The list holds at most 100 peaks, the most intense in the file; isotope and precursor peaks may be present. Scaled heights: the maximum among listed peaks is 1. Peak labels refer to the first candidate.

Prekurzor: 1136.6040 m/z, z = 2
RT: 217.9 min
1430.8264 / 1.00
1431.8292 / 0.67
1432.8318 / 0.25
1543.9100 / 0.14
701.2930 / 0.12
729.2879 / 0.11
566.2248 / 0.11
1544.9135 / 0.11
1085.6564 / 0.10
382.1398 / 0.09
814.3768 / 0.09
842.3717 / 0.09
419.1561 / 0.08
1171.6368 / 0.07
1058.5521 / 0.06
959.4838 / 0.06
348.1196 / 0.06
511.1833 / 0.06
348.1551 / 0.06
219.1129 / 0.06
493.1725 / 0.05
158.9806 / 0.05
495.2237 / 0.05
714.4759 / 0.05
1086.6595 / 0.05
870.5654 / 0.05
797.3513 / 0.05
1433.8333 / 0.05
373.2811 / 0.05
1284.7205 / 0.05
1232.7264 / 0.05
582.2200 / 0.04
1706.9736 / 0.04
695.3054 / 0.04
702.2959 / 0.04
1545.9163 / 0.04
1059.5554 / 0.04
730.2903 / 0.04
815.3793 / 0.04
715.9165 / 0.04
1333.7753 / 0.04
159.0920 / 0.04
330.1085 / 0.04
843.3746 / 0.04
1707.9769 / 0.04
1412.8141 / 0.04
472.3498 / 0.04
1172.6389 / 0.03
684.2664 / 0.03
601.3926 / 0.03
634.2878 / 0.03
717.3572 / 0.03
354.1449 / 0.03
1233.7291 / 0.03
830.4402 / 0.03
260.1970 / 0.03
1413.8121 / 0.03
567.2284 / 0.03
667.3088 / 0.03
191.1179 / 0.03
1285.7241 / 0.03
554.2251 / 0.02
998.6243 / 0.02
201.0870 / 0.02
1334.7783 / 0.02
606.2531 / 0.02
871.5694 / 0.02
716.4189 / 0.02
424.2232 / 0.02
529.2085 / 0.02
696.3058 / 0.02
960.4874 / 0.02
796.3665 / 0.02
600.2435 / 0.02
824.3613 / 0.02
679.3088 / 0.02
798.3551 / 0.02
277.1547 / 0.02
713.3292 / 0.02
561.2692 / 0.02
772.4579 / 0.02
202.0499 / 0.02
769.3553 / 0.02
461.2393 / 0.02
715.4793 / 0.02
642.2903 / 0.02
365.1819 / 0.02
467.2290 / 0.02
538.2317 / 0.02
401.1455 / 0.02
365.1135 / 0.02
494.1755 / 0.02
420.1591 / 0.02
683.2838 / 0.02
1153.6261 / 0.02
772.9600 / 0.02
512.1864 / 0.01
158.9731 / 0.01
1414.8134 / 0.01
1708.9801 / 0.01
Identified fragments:
260.1970: y2 +LK
373.2811: y3 +L
472.3498: y4 +V
601.3926: y5 +E
714.4759: y6 +L
870.5654: y8 +GV
998.6243: y9 +Q
1085.6564: y10 +S
1232.7264: y11 +F
1333.7753: y12 +T
1430.8264: y13 +P
715.9165: y13++
1543.9100: y14 +L
772.4579: y14++
1706.9736: y15 +Y
219.1129: b2 +FA
348.1551: b3 +E
566.2248: b4 +W[Dioxidation]
729.2879: b5 +Y
842.3717: b6 +L
1412.8141: y13-H2O
824.3613: b6-H2O
191.1179: a2
538.2317: a4
701.2930: a5
814.3768: a6
201.0870: int AE
277.1547: int YL
330.1085: int EW[Dioxidation]-H2O
348.1196: int EW[Dioxidation]
354.1449: int W[Dioxidation]Y-CO
382.1398: int W[Dioxidation]Y
401.1455: int AEW[Dioxidation]-H2O
419.1561: int AEW[Dioxidation]
493.1725: int EW[Dioxidation]Y-H2O
495.2237: int W[Dioxidation]YL
511.1833: int EW[Dioxidation]Y
561.2692: int PTFSQ
582.2200: int AEW[Dioxidation]Y
159.0920: imm(W)
420.1591: int AEW[Dioxidation] 13C
494.1755: int EW[Dioxidation]Y-H2O 13C
512.1864: int EW[Dioxidation]Y 13C
567.2284: b4 13C
702.2959: a5 13C
715.4793: y6 13C
716.4189: y13++ 13C
730.2903: b5 13C
772.9600: y14++ 13C
815.3793: a6 13C
843.3746: b6 13C
871.5694: y8 13C
1086.6595: y10 13C
1233.7291: y11 13C
1334.7783: y12 13C
1413.8121: y13-H2O 13C
1414.8134: y13-H2O 13C2
1431.8292: y13 13C
1432.8318: y13 13C2
1433.8333: y13 13C3
1544.9135: y14 13C
1545.9163: y14 13C2
1707.9769: y15 13C
1708.9801: y15 13C2
Peptide call: FAEW[Dioxidation]YLPTFSQGVLEVLLK [probable]
Modified residues: dioxidation on W4
Calculated mass: 2271.1827 Da
Precursor mass error: +4.7 ppm
Share of listed intensity explained: 82%
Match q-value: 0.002
Protein match: GH01576p (msk, Q86NK4)
Protein positions: 290-308
Protein's organism: Drosophila melanogaster

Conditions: This sample is of Drosophila melanogaster origin. The sample: strain: S2R+; material: cells; genotype: control knockdown (lacZ dsRNA). Proteolysis was carried out with trypsin. Fragmentation by HCD; spectra measured on Q Exactive Plus.